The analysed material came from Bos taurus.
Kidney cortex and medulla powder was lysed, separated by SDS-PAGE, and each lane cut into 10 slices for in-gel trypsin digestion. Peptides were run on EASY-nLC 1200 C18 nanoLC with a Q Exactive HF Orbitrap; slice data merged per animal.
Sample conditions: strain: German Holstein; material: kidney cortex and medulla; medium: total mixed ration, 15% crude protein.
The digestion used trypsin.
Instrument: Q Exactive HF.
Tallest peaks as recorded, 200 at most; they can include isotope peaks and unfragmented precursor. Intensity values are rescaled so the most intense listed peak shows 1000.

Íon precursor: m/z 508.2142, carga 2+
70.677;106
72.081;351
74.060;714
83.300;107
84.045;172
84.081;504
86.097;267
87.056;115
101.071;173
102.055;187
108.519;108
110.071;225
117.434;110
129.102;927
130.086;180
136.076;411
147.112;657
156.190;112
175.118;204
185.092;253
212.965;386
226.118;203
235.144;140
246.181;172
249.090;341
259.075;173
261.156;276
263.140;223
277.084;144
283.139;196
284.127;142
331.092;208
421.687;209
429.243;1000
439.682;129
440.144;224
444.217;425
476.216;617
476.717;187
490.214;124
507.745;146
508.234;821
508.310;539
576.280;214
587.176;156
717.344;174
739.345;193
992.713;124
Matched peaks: 147.112 y1 | 261.156 y2 | 429.243 y4 | 576.280 y5 | 739.345 y6 | 277.084 b2 | 440.144 b3 | 587.176 b4 | 129.102 y1-H2O | 130.086 y1-NH3 | 259.075 b2-H2O | 249.090 a2 | 476.216 precursor-CH4SO^2 | 283.139 internal PAN | 84.045 Imm-E-H2O | 84.081 Imm-K-NH3 | 87.056 Imm-N | 102.055 Imm-E | 136.076 Imm-Y | 476.717 precursor-CH4SO^2 M+1
Matches:
1) M(+15.99)EYM(+15.99)PANK, 99%
PTMs: oxidation on M1 and oxidation on M4
Chemical formula: C42H66N10O15S2
Theoretical neutral mass: 1014.4151 Da
Precursor mass error: -1.2 ppm
Explained intensity: 50%
Backbone bonds with an ion: 5 of 7
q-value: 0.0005
From protein: Solute carrier family 15 member 2 (SLC15A2, A0AAA9RUG7)
Protein positions: 598-605
Protein's organism: Bos taurus
Precursor neutral mass: 1014.414 Da